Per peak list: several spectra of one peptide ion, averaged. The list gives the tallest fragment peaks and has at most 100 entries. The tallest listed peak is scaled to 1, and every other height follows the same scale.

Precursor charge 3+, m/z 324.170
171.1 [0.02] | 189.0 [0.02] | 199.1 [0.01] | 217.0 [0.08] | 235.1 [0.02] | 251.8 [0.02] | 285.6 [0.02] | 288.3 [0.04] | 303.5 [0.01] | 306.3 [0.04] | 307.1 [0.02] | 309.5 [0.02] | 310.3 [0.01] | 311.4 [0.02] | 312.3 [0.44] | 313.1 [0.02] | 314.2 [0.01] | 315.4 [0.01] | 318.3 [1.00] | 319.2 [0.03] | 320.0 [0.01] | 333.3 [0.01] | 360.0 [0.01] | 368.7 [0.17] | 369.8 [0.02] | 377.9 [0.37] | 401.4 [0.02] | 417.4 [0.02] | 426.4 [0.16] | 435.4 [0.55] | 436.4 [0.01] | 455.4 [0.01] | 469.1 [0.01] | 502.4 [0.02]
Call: TDDHTLIR (prob. 0.99)
Modifications: none | Molecular formula: C40H67N13O15 | Share of listed intensity explained: 74% | Bond coverage: 4 of 7 | Protein: Annexin A5 (ANXA5, P08758) | Residues: 264-271 | Taxon: Homo sapiens
Assignments: a2 = 189.0, b2 = 217.0, y4²⁺ = 251.8, y2 = 288.3, precursor-H2O³⁺ = 318.3, y6-H2O²⁺ = 368.7, y6²⁺ = 377.9, y7-H2O²⁺ = 426.4, y7²⁺ = 435.4

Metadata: Organism(s): Homo sapiens. Ion dissociation was performed by CID. Fragment m/z values are accurate only to about 0.5.